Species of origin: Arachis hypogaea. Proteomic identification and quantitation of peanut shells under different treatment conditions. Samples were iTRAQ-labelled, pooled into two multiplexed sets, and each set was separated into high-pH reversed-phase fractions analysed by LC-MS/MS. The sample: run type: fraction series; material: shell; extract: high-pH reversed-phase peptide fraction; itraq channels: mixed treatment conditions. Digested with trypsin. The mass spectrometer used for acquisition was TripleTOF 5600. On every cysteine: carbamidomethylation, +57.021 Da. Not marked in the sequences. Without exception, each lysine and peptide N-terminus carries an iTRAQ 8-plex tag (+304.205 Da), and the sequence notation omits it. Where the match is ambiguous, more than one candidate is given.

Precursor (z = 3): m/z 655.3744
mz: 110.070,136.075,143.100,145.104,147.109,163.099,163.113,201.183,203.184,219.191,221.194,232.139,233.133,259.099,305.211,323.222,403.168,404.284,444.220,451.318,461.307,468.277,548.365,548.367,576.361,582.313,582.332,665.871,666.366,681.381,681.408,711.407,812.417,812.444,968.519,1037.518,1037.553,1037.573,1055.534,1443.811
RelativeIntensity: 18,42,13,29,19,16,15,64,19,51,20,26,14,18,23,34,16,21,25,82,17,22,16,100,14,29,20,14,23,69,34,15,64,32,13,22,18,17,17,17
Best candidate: YGGVMVGSVVYPK
Match confidence: very high
Modified residues: only the fixed ones
Calculated monoisotopic mass: 1963.1062 Da
Error: -2.5 ppm
Share of listed intensity explained: 43%
Backbone bonds with an ion: 8 of 12
Order not shown by the fragments: V6-G7, V9-Y11
Peak identities: immonium Y (136.075); whole tag (305.211); y1 (451.318); b1 (468.277); y2 (548.367); b3 (582.313); b4 (681.381); y11-H2O²⁺ (711.407); b5 (812.417); b7 (968.519); b8-H2O (1037.553); b8 (1055.534)